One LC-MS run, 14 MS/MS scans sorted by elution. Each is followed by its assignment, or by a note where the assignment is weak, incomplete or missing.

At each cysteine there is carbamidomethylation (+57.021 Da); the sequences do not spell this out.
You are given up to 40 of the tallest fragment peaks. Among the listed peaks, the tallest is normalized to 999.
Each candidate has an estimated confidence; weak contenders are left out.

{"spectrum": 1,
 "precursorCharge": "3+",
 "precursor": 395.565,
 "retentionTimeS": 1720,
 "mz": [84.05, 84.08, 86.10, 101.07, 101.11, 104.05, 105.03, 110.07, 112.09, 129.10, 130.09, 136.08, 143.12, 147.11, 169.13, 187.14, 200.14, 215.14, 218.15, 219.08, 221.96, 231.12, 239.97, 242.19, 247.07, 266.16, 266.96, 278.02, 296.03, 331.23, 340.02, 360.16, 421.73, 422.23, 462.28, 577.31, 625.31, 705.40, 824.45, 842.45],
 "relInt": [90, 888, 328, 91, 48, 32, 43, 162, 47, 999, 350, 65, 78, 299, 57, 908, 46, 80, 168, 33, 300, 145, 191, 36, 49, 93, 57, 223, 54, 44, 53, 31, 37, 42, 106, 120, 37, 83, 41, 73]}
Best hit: TLKHKDMLAK (0.99)
Protein: Uncharacterized protein (LtaPh_3032500, A0A640KPI4)
Fragment ions: 84.08 = imm K-NH3, 86.10 = imm L/I, 101.11 = imm K, 104.05 = imm M, 110.07 = imm H, 129.10 = y1-H2O, 130.09 = y1-NH3, 147.11 = y1, 187.14 = a2, 200.14 = y2-H2O, 215.14 = b2, 218.15 = y2, 219.08 = int. DM-CO, 242.19 = int. LK, 247.07 = int. DM, 266.16 = int. KH, 331.23 = y3, 360.16 = int. DML, 421.73 = y7²⁺, 462.28 = y4, 577.31 = y5, 705.40 = y6, 824.45 = y7-H2O, 842.45 = y7

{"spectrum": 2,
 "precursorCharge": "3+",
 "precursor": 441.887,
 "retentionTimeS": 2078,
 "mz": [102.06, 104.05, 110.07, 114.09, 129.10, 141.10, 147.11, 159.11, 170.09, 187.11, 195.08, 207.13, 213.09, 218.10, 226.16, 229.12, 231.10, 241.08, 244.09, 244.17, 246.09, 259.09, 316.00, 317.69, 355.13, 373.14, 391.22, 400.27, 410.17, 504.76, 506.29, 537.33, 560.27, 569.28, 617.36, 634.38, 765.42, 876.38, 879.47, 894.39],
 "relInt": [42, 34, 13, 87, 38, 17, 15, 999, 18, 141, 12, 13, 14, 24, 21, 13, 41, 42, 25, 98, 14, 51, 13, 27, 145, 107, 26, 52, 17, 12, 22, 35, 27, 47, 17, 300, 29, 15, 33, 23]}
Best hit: SVEENMPHRPK (0.99)
Protein: Ribosomal protein L2, putative (LtaPh_0802700, A0A640KEJ0)
Fragment ions: 102.06 = imm E, 104.05 = imm M, 110.07 = imm H, 129.10 = y1-H2O, 147.11 = y1, 159.11 = a2, 187.11 = b2, 218.10 = int. NM-CO, 226.16 = y2-H2O, 229.12 = int. VE, 231.10 = int. EE-CO, 241.08 = int. EE-H2O, 244.09 = int. EN, 244.17 = y2, 246.09 = int. NM, 259.09 = int. EE, 317.69 = y5²⁺, 355.13 = int. EEN-H2O, 373.14 = int. EEN, 391.22 = int. PHR, 400.27 = y3, 504.76 = y8²⁺, 537.33 = y4, 560.27 = y9-H2O²⁺, 569.28 = y9²⁺, 634.38 = y5, 765.42 = y6, 879.47 = y7

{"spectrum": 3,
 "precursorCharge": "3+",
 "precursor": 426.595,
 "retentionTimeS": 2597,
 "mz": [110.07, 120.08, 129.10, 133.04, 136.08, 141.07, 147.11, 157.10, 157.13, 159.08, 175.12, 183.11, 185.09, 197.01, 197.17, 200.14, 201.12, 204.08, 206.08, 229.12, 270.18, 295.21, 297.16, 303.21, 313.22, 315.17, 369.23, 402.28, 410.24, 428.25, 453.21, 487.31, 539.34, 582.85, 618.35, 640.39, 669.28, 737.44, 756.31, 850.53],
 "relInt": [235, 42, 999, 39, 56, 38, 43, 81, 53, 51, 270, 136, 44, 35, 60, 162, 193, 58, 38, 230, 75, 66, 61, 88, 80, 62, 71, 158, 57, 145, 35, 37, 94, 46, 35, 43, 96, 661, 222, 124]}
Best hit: LDAKLPTHVKR (0.99)
Protein: Uncharacterized protein (LtaPh_3618400, A0A640KW77)
Fragment ions: 110.07 = imm H, 175.12 = y1, 200.14 = int. AK, 201.12 = a2, 229.12 = b2, 303.21 = y2, 313.22 = int. AKL, 315.17 = int. DAK, 369.23 = y6²⁺, 402.28 = y3, 410.24 = b4-H2O, 428.25 = b4, 539.34 = y4, 582.85 = y10²⁺, 640.39 = y5, 737.44 = y6, 850.53 = y7

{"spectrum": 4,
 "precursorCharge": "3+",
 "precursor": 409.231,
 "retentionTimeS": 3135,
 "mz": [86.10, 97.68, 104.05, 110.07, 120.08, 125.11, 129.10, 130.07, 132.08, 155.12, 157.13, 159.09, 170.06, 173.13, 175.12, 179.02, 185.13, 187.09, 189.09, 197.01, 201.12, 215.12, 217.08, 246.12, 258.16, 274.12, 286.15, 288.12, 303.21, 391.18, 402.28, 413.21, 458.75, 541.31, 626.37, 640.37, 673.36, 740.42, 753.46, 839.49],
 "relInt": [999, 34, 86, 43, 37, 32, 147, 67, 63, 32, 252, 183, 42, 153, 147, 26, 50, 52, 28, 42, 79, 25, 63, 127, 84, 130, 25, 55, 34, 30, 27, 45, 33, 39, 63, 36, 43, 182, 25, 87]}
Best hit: LSWVNSHVKR (0.99)
Protein: Ribosomal protein S9 (LtaPh_2314400, A0A640KID9)
Fragment ions: 86.10 = imm L/I, 110.07 = imm H, 159.09 = imm W, 173.13 = a2, 175.12 = y1, 201.12 = b2, 246.12 = int. SW-CO, 258.16 = int. WV-CO, 274.12 = int. SW, 286.15 = int. WV, 303.21 = y2, 402.28 = y3, 626.37 = y5, 740.42 = y6, 839.49 = y7
Probably co-isolated: ALTDALVKHEK (3+, m/z 408.90): 185.13 = b2, 413.21 = y3, 541.31 = y4, 640.37 = y5, 753.46 = y6

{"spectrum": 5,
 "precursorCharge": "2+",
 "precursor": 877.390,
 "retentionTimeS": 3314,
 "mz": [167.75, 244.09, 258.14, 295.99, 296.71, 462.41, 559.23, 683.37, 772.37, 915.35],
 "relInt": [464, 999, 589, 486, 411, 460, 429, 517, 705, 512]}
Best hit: NEMNDGLHAHSSWQK (0.60)
Fragment ions: 244.09 = b2, 258.14 = y2-NH3, 772.37 = y6

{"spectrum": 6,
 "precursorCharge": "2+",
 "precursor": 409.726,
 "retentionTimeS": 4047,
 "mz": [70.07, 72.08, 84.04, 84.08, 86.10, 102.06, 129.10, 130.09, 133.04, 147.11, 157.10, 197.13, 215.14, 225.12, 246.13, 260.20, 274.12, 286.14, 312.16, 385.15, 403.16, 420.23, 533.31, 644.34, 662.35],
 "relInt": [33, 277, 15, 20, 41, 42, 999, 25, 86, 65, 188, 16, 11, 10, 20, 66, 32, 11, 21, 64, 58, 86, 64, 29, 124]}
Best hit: GVELCLK (0.99)
Fragment ions: 72.08 = imm V, 84.04 = imm E-H2O, 84.08 = imm K-NH3, 86.10 = imm L/I, 102.06 = imm E, 129.10 = a2, 130.09 = y1-NH3, 133.04 = imm C(cam), 147.11 = y1, 157.10 = b2, 246.13 = int. LC-CO, 260.20 = y2, 274.12 = int. LC, 286.14 = b3, 385.15 = int. ELC-H2O, 403.16 = int. ELC, 420.23 = y3, 533.31 = y4, 644.34 = y5-H2O, 662.35 = y5

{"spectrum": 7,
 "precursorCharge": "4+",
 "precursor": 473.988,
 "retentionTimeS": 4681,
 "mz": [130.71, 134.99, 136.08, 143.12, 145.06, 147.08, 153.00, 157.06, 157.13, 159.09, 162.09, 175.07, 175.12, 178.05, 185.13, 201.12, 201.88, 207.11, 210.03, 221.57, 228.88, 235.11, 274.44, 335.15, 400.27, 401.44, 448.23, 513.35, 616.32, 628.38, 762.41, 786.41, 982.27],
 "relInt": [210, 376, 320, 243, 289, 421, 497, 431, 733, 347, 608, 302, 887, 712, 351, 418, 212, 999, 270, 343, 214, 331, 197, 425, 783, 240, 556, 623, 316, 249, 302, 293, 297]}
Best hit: FSSGGDAMREVQDIPKR (0.90)
Protein: Uncharacterized protein (LtaPh_0302100, A0A640K950)
Fragment ions: 175.12 = y1, 207.11 = a2, 235.11 = b2, 400.27 = y3, 513.35 = y4, 628.38 = y5, 786.41 = y14²⁺

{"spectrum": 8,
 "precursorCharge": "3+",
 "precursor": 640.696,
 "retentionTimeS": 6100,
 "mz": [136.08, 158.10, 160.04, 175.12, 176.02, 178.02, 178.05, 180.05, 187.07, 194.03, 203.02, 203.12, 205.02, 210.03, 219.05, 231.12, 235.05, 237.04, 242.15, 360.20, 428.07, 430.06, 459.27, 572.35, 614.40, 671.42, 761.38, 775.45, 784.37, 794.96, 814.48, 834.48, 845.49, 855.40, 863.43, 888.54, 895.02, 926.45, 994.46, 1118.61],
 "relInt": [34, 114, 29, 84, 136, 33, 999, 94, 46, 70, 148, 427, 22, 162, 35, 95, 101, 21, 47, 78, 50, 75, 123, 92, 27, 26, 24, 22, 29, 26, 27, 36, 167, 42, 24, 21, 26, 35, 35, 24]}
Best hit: MVTELIRKDYVIVGGAR (0.99)
Protein: 50s ribosomal protein L17, putative (LtaPh_1601600, A0A640KIQ7)
Fragment ions: 136.08 = imm Y, 175.12 = y1, 203.12 = a2, 231.12 = b2, 360.20 = y4, 459.27 = y5, 572.35 = y6, 671.42 = y7, 794.96 = y14²⁺, 834.48 = y8, 845.49 = y15²⁺, 895.02 = y16²⁺

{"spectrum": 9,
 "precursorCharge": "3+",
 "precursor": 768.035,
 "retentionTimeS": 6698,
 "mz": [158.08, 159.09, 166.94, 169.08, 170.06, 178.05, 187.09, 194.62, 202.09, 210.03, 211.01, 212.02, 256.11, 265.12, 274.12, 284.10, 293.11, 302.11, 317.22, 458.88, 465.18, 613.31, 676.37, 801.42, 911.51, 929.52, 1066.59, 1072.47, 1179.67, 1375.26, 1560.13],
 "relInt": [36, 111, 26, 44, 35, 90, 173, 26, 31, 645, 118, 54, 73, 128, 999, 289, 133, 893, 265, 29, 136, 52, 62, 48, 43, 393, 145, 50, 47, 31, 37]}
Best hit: DWYEQDANTLHPRPFDGLK (0.90)
Protein: Uncharacterized protein (LtaPh_0305800, A0A640K7D3)
Fragment ions: 159.09 = imm W, 265.12 = int. YE-CO, 274.12 = a2, 284.10 = b2-H2O, 293.11 = int. YE, 302.11 = b2, 317.22 = y3, 465.18 = b3, 613.31 = int. PRPFD, 676.37 = y6, 911.51 = y8-H2O, 929.52 = y8, 1066.59 = y9, 1179.67 = y10

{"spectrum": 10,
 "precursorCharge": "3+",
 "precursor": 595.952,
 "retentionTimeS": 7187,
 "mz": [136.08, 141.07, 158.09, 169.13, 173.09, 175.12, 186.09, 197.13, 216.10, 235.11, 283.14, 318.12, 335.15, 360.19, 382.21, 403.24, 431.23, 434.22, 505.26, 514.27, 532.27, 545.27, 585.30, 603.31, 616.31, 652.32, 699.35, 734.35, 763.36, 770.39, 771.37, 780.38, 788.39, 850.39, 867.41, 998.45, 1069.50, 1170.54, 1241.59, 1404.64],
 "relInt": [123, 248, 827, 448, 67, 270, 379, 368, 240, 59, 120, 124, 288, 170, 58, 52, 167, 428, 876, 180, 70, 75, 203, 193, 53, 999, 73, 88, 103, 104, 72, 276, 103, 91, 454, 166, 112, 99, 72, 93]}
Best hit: NAPVYATAMSQFAVCR (0.99)
Protein: Mitochondrial ribosomal protein S18 (LtaPh_3623400, A0A640KWC9)
Fragment ions: 136.08 = imm Y, 158.09 = a2, 169.13 = int. PV-CO, 173.09 = int. AT, 175.12 = y1, 186.09 = b2, 197.13 = int. PV, 216.10 = int. SQ, 235.11 = int. YA, 283.14 = b3, 335.15 = y2, 360.19 = int. PVY, 382.21 = b4, 431.23 = int. APVY, 434.22 = y3, 505.26 = y4, 532.27 = int. PVYAT, 545.27 = b5, 603.31 = int. PVYATA, 616.31 = b6, 652.32 = y5, 699.35 = b7-H2O, 763.36 = y6-NH3, 770.39 = b8-H2O, 771.37 = b8-NH3, 780.38 = y6, 788.39 = b8, 850.39 = y7-NH3, 867.41 = y7, 998.45 = y8, 1069.50 = y9, 1170.54 = y10, 1404.64 = y12

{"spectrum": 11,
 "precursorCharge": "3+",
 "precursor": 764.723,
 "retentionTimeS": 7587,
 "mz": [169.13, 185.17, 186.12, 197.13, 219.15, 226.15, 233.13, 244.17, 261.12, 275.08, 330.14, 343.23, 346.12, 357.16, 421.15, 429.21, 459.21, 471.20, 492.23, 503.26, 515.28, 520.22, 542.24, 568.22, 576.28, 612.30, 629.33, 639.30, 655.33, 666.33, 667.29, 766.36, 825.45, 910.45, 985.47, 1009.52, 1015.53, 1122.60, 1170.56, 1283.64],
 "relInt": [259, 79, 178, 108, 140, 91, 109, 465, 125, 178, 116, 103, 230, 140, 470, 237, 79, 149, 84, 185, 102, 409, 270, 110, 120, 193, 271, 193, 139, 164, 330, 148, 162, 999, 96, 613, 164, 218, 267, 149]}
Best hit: GKESLNPVCNALVFPYCVPK (0.99)
Protein: Uncharacterized protein (LtaPh_3663500, A0A640KWH9)
Fragment ions: 169.13 = int. PV-CO, 186.12 = b2, 197.13 = int. PV, 226.15 = y2-H2O, 233.13 = int. PY-CO, 244.17 = y2, 261.12 = int. PY, 275.08 = int. CN, 343.23 = y3, 346.12 = int. CNA, 357.16 = int. PVC, 421.15 = int. PYC, 459.21 = int. CNAL, 471.20 = int. NPVC, 503.26 = y4, 515.28 = b5, 520.22 = int. PYCV, 542.24 = int. PVCNA, 568.22 = int. FPYC, 612.30 = b6-NH3, 629.33 = b6, 655.33 = int. PVCNAL, 666.33 = y5, 825.45 = b8, 910.45 = y7, 985.47 = b9, 1009.52 = y8, 1122.60 = y9, 1170.56 = b11, 1283.64 = b12

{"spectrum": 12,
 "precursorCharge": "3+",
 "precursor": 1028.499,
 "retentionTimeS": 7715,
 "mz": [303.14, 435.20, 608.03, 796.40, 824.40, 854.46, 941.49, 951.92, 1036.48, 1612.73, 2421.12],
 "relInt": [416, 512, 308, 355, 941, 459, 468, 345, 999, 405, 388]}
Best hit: YRDFIEPDTTPFEEVFRSPSHGSLTR (0.60)
Fragment ions: 303.14 = b2-NH3, 435.20 = b3, 796.40 = a6, 824.40 = b6, 854.46 = y8, 941.49 = y9, 1036.48 = b8

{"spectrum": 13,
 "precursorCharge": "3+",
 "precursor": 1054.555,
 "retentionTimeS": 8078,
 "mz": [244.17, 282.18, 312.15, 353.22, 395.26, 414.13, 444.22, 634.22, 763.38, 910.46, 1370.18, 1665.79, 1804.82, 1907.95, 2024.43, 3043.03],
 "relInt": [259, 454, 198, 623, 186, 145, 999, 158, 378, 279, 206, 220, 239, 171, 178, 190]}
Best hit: APLAIGNVLPLGQITEGCIVCNVEAKPGDR (0.60)
Fragment ions: 282.18 = b3, 353.22 = b4, 444.22 = y4, 1804.82 = y16

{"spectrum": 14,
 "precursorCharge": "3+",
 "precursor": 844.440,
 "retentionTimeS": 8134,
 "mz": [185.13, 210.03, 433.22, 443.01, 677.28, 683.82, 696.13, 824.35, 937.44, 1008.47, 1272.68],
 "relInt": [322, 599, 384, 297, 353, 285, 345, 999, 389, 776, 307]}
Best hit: ALTAACVPGAKLADAIAIFEDGNSR (0.90)
Protein: Uncharacterized protein (LtaPh_1507700, A0A640KDV4)
Fragment ions: 185.13 = b2, 433.22 = y4, 677.28 = y6, 824.35 = y7, 937.44 = y8, 1008.47 = y9

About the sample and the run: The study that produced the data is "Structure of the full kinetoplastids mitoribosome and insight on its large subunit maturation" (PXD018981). The study's record names Leishmania tarentolae and Trypanosoma cruzi cruzi. Digestion of the proteins employed trypsin. Which instrument? Q Exactive.